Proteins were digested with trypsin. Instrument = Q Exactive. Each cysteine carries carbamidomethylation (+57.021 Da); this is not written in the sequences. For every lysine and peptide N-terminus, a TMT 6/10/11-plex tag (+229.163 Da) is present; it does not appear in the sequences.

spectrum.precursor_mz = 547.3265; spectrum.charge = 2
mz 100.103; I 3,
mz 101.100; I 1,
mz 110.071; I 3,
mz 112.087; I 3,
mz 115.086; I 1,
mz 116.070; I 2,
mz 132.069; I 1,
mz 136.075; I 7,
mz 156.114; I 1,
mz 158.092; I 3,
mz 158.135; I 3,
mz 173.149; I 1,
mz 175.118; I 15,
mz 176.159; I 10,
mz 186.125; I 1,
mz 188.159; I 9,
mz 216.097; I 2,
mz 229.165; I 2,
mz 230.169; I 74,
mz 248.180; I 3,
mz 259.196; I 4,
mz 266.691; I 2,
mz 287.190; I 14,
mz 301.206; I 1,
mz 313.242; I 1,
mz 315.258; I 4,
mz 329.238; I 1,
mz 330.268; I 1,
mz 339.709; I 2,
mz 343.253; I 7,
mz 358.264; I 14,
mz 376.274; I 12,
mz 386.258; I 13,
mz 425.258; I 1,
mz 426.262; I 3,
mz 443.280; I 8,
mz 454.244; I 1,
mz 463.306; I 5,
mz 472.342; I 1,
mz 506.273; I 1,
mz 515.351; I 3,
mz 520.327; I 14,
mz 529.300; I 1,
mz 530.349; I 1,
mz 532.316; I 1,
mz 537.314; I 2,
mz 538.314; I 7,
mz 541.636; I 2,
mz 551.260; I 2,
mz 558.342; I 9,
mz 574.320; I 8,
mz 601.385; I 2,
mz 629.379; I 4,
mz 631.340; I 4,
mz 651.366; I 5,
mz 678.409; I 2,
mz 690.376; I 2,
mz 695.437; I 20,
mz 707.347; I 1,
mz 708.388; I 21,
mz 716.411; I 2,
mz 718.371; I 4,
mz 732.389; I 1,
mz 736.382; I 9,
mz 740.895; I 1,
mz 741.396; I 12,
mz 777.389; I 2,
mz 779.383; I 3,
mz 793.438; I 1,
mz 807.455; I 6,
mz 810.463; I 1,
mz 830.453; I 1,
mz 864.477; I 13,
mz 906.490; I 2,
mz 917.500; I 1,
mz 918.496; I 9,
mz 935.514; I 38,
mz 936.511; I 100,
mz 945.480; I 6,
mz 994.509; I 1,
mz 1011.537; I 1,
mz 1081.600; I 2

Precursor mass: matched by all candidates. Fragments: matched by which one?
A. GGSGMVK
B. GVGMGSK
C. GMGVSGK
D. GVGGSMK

Answer: B
Ion types: b and y; matched: 4 for A, 12 for B, 6 for C and 8 for D.

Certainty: near certain, 99%
Identified fragments: 230.169 -> tag ion, 259.196 -> a1, 287.190 -> b1, 358.264 -> a2, 376.274 -> y1, 386.258 -> b2, 443.280 -> b3, 463.306 -> y2, 520.327 -> y3, 538.314 -> precursor-H2O^2, 574.320 -> b4, 631.340 -> b5, 651.366 -> y4, 690.376 -> y5-H2O, 708.388 -> y5, 718.371 -> b6, 807.455 -> y6